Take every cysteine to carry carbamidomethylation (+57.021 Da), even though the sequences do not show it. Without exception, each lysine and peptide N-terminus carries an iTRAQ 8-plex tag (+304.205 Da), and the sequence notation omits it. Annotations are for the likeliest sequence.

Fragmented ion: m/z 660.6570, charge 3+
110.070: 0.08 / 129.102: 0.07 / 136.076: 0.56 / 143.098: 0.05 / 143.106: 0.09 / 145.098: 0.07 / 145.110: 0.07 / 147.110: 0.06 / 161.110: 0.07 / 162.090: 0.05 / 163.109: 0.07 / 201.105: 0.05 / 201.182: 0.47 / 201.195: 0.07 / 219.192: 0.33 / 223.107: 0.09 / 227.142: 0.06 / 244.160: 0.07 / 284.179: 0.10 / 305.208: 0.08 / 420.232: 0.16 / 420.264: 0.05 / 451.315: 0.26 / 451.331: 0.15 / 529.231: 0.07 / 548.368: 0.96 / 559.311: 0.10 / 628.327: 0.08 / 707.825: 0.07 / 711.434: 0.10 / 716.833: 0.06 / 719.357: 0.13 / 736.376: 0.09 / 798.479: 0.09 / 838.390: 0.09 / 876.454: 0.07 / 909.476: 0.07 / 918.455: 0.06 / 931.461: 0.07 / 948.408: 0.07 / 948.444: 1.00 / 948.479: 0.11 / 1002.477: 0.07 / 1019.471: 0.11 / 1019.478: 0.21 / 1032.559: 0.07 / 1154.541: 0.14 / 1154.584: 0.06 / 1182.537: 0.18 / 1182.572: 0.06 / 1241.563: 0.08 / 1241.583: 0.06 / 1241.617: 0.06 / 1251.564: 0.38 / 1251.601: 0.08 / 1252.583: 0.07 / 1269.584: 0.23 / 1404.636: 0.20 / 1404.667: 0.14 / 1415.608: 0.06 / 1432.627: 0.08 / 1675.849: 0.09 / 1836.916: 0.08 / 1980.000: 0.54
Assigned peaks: Imm-Y at 136.076, intact tag at 305.208, b1 at 420.232, y1 at 451.315, y2 at 548.368, b2-17 at 559.311, b9-18^2+ at 707.825, y3 at 711.434, b9^2+ at 716.833, b3-17 at 719.357, b3 at 736.376, y4 at 798.479, b5 at 948.444, b6-17 at 1002.477, b6 at 1019.478, y6 at 1032.559, b7 at 1182.537, a8 at 1241.583, b8-18 at 1251.564, b8 at 1269.584, a9 at 1404.636, y9 at 1404.667, b9-17 at 1415.608, b9 at 1432.627, p at 1980.000
Suggested sequence: DRCPDAYSYPK
Conf.: 99%
Modifications: only the fixed ones
Formula: C73[13C]14H134N22[15N]2O26S
Error: -27.3 ppm
Cleavages seen: 9 of 10
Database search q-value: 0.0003
Neutral mass: 1978.949 Da
Stretches of unproven order: P4-D5

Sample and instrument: Species: Arachis hypogaea. Sample details: run type: fraction series; material: shell; extract: high-pH reversed-phase peptide fraction; itraq channels: mixed treatment conditions. The proteins were cleaved with trypsin. Spectra from TripleTOF 5600.